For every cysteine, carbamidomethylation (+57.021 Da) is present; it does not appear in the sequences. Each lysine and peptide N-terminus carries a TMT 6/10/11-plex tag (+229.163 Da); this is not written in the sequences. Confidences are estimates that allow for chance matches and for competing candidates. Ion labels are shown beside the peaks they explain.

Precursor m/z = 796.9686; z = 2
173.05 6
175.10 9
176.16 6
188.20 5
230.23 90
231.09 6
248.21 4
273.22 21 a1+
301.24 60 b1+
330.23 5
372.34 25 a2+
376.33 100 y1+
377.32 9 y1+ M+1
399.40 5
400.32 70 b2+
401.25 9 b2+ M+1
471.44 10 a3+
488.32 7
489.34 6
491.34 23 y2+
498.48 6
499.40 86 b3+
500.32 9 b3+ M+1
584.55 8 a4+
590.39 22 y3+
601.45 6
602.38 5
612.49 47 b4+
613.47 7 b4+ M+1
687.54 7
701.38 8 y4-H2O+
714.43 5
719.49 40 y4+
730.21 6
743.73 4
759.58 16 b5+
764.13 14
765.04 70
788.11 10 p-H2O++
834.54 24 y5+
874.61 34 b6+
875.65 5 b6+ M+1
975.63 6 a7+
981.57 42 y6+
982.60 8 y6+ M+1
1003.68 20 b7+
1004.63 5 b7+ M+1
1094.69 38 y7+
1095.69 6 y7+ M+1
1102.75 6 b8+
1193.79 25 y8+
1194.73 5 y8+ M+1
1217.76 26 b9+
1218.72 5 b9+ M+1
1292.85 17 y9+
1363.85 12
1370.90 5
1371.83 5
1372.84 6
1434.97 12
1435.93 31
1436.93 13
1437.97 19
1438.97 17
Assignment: AVVLFDEVDK - very high, 99%
PTMs: only the fixed ones; Mass error: -0.0 ppm; Protein match: Mitochondrial disaggregase (CLPB, Q9H078); Species: Homo sapiens; Specificity: one end was not made by the enzyme; Residues whose order the peaks leave open: none

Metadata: The sample was taken from Homo sapiens. For digestion, trypsin was used. Instrument used: Orbitrap Fusion. Fragmentation used: HCD. Fragments were measured at unit resolution, so match them within 0.5 m/z.